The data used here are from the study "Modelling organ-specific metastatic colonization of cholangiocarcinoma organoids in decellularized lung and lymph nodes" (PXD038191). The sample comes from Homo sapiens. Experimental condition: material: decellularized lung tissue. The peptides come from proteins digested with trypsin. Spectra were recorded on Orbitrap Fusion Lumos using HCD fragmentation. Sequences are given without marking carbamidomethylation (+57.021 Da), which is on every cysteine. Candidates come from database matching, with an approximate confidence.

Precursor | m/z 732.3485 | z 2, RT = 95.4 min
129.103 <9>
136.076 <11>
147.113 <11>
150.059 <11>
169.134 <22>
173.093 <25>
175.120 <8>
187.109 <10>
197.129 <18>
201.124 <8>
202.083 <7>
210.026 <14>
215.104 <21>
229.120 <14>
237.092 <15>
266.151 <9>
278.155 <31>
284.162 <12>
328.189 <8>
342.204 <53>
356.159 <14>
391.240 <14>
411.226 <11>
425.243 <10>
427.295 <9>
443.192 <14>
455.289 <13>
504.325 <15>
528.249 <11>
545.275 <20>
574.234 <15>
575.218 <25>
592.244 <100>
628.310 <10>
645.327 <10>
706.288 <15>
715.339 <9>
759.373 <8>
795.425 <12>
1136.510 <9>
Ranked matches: {"VDIPVSFNPGSNSM": "99%"}
Chemical formula: C63H98N16O22S; Calculated mass: 1462.6762 Da; Mass error: +4.2 ppm; Share of listed intensity explained: 47%; Cleavages seen: 7 of 13; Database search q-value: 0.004; Protein match: Laminin subunit alpha-3 (LAMA3, Q16787); Protein's organism: Homo sapiens; Observed mass: 1462.682 Da; Peptide ends: one end was not made by the enzyme
Fragment annotation: 150.059 = y1 | 187.109 = a2 | 215.104 = b2 | 237.092 = y2 | 266.151 = int(PVS-H2O) | 284.162 = int(PVS) | 328.189 = b3 | 356.159 = int(NPGS) | 425.243 = b4 | 443.192 = int(PGSNS) | 545.275 = int(PVSFN) | 574.234 = y6-H2O | 575.218 = y6-NH3 | 592.244 = y6 | 706.288 = y7 | 1136.510 = y11